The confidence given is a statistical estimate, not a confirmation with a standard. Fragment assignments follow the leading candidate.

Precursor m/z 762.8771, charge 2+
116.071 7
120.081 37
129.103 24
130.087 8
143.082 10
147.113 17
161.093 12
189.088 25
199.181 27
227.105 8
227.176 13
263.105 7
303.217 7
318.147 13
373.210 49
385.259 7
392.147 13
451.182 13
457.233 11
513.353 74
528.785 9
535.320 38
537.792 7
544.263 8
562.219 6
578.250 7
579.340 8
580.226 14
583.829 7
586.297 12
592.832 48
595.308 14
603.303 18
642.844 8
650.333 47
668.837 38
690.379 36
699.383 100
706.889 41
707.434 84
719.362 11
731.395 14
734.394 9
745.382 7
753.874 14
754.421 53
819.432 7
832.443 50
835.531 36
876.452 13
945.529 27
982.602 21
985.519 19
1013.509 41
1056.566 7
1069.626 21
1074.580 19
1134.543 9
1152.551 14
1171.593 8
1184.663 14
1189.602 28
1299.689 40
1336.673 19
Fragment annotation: 147.113 y1 +K; 373.210 y3 +PE; 603.303 y5 +TE; 731.395 y6 +K; 832.443 y7 +T; 945.529 y8 +I; 1074.580 y9 +E; 537.792 y9 2+; 1189.602 y10 +D; 595.308 y10 2+; 1336.673 y11 +F; 668.837 y11 2+; 719.362 y12 2+ +T; 189.088 b2 +ST; 451.182 b4 +FD; 580.226 b5 +E; 1152.551 b10; 129.103 y1-H2O; 130.087 y1-NH3; 1056.566 y9-H2O; 528.785 y9-H2O 2+; 1171.593 y10-H2O; 586.297 y10-H2O 2+; 318.147 b3-H2O; 562.219 b5-H2O; 1134.543 b10-H2O; 161.093 a2; 753.874 prec-H2O 2+; 392.147 int FDE; 120.081 immonium F
Proposed sequence: STFDEITKTEPEK
Reliability: confident, 99%
Modified residues: none
Calculated monoisotopic mass: 1523.7355 Da
Bonds covered: 10 of 12
Peptide ends: one end was not made by the enzyme
Residues the ladder does not order: T9-E10, P11-E12

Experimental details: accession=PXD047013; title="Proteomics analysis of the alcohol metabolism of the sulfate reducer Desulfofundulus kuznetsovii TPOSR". Sample: Desulfofundulus sp. TPOSR. Sample details: strain: TPOSR (DSM 110707); genome: GCF_011393055.1; material: cells; treatment: lactate (20 mM) as electron donor; time: mid-exponential phase. Digestion was done with trypsin. Acquired on Orbitrap Exploris 480 with HCD.